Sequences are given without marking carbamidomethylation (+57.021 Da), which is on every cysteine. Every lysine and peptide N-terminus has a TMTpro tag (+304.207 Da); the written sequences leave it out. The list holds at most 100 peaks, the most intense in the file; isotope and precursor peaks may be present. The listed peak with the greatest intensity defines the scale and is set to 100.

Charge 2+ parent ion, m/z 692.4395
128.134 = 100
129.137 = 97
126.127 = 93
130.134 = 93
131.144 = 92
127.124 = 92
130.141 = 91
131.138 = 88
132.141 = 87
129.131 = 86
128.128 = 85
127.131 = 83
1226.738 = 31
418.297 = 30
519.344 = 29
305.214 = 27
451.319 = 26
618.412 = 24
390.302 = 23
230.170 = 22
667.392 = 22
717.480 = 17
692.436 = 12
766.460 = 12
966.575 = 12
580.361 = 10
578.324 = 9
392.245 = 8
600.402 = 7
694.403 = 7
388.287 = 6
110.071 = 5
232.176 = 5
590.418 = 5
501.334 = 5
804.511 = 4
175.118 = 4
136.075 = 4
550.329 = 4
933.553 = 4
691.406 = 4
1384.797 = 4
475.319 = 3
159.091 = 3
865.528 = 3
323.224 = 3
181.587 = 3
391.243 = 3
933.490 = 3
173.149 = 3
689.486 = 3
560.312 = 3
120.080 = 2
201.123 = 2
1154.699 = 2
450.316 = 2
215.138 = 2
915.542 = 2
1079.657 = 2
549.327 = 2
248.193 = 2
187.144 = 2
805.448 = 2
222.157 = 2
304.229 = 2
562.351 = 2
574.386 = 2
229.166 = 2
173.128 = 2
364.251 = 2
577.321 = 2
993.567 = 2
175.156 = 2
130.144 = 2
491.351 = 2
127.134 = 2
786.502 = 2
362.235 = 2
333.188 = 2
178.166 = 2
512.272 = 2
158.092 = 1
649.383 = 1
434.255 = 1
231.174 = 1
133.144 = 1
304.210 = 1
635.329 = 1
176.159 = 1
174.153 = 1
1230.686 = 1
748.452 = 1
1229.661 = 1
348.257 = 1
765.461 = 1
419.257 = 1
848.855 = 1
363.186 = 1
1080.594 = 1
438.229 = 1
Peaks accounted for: 126.127 [tag reporter]; 127.124 [tag reporter]; 127.131 [tag reporter]; 127.134 [tag reporter]; 128.128 [tag reporter]; 128.134 [tag reporter]; 129.131 [tag reporter]; 129.137 [tag reporter]; 130.134 [tag reporter]; 130.141 [tag reporter]; 130.144 [tag reporter]; 131.138 [tag reporter]; 131.144 [tag reporter]; 132.141 [tag reporter]; 133.144 [tag reporter]; 173.128 [internal TV-CO]; 201.123 [internal TV]; 305.214 [whole tag]; 390.302 [a1]; 418.297 [b1]; 451.319 [y1]; 491.351 [a2]; 501.334 [b2-H2O]; 519.344 [b2]; 562.351 [y2-H2O]; 580.361 [y2]; 590.418 [a3]; 600.402 [b3-H2O]; 618.412 [b3]; 649.383 [y3-H2O]; 667.392 [y3]; 689.486 [a4]; 692.436 [prec²⁺]; 717.480 [b4]; 748.452 [y4-H2O]; 766.460 [y4]; 786.502 [b5-H2O]; 804.511 [b5]; 865.528 [y5]; 915.542 [b6-H2O]; 933.553 [b6]; 966.575 [y6]
Plausible peptides:
  ITVVSEK | very strong, 99%
Mods: only the fixed ones; Theoretical neutral mass: 1382.8630 Da; Precursor error: +1.0 ppm; Bonds covered: 6 of 6; Protein match: Ribosomal protein eL22-like 1 (Rpl22l1, Q9D7S7); Organism: Mus musculus; Stretches of unproven order: none

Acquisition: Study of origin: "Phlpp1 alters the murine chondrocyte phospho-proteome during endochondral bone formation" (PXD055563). organism=Mus musculus. Protein cleavage by trypsin. Mass spectrometer: Orbitrap Fusion Lumos.